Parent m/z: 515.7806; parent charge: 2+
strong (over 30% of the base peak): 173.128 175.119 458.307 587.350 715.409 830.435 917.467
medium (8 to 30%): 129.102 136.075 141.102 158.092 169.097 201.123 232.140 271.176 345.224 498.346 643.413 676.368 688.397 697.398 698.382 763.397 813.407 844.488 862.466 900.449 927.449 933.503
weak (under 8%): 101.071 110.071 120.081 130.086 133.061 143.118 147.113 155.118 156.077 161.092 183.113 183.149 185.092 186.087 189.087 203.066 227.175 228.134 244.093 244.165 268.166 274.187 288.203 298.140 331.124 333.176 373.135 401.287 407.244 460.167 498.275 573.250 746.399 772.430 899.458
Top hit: LSDQEILGR, probability 99%
Calculated monoisotopic mass: 1029.5455 Da
Share of listed intensity explained: 64%
Neutral mass: 1029.547 Da
Order not fixed by the main ion series: none
Annotated peaks: [(101.071, "imm(Q)"), (158.092, "y1-NH3"), (173.128, "a2"), (175.119, "y1"), (183.113, "b2-H2O"), (201.123, "b2"), (203.066, "internal-SD"), (227.175, "internal-IL"), (232.140, "y2"), (244.093, "internal-DQ"), (298.140, "b3-H2O"), (331.124, "internal-SDQ"), (345.224, "y3"), (373.135, "internal-DQE"), (458.307, "y4"), (460.167, "internal-SDQE"), (573.250, "b5"), (587.350, "y5"), (697.398, "y6-H2O"), (698.382, "y6-NH3"), (715.409, "y6"), (813.407, "y7-NH3"), (830.435, "y7"), (899.458, "y8-H2O"), (900.449, "y8-NH3"), (917.467, "y8")]

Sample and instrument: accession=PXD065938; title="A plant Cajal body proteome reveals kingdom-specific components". The origin of the sample is Nicotiana benthamiana. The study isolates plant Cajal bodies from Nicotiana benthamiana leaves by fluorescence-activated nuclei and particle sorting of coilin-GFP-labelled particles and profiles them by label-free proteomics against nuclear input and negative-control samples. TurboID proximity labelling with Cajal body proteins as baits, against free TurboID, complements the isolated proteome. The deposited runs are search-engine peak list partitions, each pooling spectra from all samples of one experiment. The sample: material: leaf nuclear fractions and isolated Cajal bodies; extract: fluorescence-activated sorted nuclei and particles, crosslink reversed; method: label-free, Orbitrap Exploris 480, top20 HCD; pooled peak list. Proteins were subjected to digestion with trypsin. Fragment peaks have been charge-reduced to 1+ wherever their charge could be determined.